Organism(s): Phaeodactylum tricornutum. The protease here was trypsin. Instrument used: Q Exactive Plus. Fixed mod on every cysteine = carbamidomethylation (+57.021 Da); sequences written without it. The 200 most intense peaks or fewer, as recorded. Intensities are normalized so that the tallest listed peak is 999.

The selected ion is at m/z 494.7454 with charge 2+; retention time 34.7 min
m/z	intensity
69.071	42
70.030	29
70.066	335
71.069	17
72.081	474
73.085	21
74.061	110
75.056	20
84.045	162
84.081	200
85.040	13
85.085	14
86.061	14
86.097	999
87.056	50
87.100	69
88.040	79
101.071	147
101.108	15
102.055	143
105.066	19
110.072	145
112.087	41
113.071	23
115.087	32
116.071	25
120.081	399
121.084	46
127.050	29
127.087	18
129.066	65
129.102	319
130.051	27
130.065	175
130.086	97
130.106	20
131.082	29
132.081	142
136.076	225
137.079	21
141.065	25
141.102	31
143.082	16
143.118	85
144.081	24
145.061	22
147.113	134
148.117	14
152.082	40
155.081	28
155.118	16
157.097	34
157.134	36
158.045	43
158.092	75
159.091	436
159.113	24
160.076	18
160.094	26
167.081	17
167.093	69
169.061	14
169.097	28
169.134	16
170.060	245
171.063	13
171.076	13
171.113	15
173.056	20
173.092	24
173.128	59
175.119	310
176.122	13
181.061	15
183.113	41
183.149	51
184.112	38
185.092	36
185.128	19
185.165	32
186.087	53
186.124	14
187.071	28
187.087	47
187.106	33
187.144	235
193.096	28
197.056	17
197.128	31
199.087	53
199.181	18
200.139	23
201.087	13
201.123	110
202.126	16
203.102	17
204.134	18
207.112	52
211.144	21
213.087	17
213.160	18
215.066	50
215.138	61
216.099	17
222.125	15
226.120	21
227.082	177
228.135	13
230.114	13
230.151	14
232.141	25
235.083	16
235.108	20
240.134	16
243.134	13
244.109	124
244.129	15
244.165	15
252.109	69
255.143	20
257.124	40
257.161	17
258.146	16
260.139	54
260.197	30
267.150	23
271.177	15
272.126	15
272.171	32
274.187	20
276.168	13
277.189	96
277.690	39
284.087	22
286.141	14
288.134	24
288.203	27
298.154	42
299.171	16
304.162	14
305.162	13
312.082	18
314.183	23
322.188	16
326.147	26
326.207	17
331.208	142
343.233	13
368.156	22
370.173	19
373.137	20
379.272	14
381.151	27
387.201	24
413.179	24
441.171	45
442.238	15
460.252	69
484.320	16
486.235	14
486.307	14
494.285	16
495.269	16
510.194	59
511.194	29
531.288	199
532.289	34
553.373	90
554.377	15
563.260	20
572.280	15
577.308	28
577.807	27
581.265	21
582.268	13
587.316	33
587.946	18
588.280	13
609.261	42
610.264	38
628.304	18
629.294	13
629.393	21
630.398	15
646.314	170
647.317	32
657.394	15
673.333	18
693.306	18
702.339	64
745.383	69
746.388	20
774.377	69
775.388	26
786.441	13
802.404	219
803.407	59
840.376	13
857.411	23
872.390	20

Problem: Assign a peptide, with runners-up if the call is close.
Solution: WGVDAEGVR
Conf.: secure, 99%

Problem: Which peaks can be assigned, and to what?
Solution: 72.081 is V immonium, 73.085 is V immonium iso1, 84.045 is E-H2O immonium, 88.040 is D immonium, 102.055 is E immonium, 112.087 is R-NH3 immonium, 158.092 is y1-NH3, 159.091 is W immonium, 160.094 is W immonium iso1, 175.119 is y1, 176.122 is y1 iso1, 244.109 is b2, 257.161 is y2-NH3, 272.126 is internal GVD, 274.187 is y2, 286.141 is internal VDA, 314.183 is y3-NH3, 331.208 is y3, 373.137 is internal DAEG, 442.238 is y4-H2O, 460.252 is y4, 486.235 is precursor-NH3(2+), 531.288 is y5, 532.289 is y5 iso1, 628.304 is y6-H2O, 629.294 is y6-NH3, 646.314 is y6, 647.317 is y6 iso1, 745.383 is y7, 746.388 is y7 iso1, 802.404 is y8, 803.407 is y8 iso1

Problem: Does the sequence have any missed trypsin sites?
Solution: Missed cleavages: none.

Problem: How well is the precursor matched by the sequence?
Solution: The calculated m/z equals 494.7460; accordingly, the error equals -1.2 ppm.

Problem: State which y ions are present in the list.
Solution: y1, y2, y3, y4, y5, y6, y7 and y8.